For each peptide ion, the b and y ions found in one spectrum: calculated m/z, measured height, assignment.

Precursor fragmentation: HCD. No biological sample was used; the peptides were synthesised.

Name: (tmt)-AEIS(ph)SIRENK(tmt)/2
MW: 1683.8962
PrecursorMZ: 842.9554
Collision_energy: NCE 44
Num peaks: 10
301.207 58 b1
376.276 35 y1
430.250 100 b2
444.777 3 y5^2
490.319 25 y2
543.334 22 b3
619.361 19 y3
775.462 5 y4
975.578 3 y6
1195.592 3 b8

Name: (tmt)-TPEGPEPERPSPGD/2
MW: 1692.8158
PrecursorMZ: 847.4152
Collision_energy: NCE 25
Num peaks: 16
288.119 15 y3
331.218 100 b1
472.204 11 y5
557.313 38 b3
611.817 29 b9^2
614.335 5 b4
628.305 17 y6
682.310 32 y13^2
703.859 14 b11^2
780.896 10 b13^2
840.430 48 b6
854.400 29 y8
1066.525 10 b8
1080.496 7 y10
1137.517 28 y11
1363.612 50 y13

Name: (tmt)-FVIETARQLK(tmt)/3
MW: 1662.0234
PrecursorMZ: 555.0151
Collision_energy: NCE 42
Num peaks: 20
376.276 100 y1
377.239 65 b1
422.782 9 y5^2
473.306 41 y6^2
476.307 85 b2
489.360 48 y2
523.813 21 b7^2
537.827 8 y7^2
589.391 61 b3
594.369 17 y8^2
617.418 44 y3
643.903 23 y9^2
644.385 21 b9^2
718.434 74 b4
819.481 24 b5
844.557 6 y5
890.518 9 b6
945.604 5 y6
1074.647 8 y7
1187.731 6 y8

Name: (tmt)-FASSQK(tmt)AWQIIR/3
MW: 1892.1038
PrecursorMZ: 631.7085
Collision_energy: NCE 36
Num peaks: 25
175.119 100 y1
288.203 10 y2
358.216 1 y5^2
377.239 26 b1
401.287 7 y3
448.276 14 b2
529.346 8 y4
535.308 10 b3
554.332 32 b6^2
572.364 5 y7^2
589.850 60 b7^2
622.340 7 b4
636.393 3 y8^2
679.909 7 y9^2
682.890 36 b8^2
715.425 11 y5
723.425 14 y10^2
746.919 71 b9^2
750.398 6 b5
758.943 27 y11^2
786.462 13 y6
803.461 26 b10^2
860.003 23 b11^2
1143.720 2 y7
1364.773 1 b8